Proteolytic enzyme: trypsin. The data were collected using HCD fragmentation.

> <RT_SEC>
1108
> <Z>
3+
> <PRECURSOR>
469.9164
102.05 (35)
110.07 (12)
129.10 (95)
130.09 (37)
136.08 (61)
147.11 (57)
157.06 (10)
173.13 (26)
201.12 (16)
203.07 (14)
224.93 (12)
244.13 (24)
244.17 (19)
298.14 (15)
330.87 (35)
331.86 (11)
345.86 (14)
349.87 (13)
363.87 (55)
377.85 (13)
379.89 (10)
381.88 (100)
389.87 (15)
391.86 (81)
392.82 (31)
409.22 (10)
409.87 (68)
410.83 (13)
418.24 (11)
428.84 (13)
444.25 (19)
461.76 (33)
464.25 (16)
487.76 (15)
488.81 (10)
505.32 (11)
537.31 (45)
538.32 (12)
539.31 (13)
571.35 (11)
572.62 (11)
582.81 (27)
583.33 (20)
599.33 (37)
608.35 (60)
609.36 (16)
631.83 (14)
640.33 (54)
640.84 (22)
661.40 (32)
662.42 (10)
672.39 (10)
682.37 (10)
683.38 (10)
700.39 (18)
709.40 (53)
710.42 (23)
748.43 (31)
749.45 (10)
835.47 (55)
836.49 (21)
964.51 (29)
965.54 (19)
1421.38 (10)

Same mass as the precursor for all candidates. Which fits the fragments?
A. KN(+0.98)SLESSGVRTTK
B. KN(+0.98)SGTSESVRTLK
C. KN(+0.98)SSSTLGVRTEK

Selected: A, KN(+0.98)SLESSGVRTTK. How many b and y ions does each candidate match? 12 for A, 5 for B and 5 for C.

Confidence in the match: 0.99
Peak annotations: 129.10 -> y1-H2O, 147.11 -> y1, 835.47 -> y8, 640.33 -> y12(2+), 130.09 -> y1-NH3, 102.05 -> imm(E), 661.40 -> y6, 748.43 -> y7, 964.51 -> y9, 582.81 -> y11(2+), 244.13 -> b2, 444.25 -> b4, 464.25 -> parent-NH3(3+), 539.31 -> y10(2+), 418.24 -> y8(2+), 505.32 -> y4, 409.22 -> y8-H2O(2+)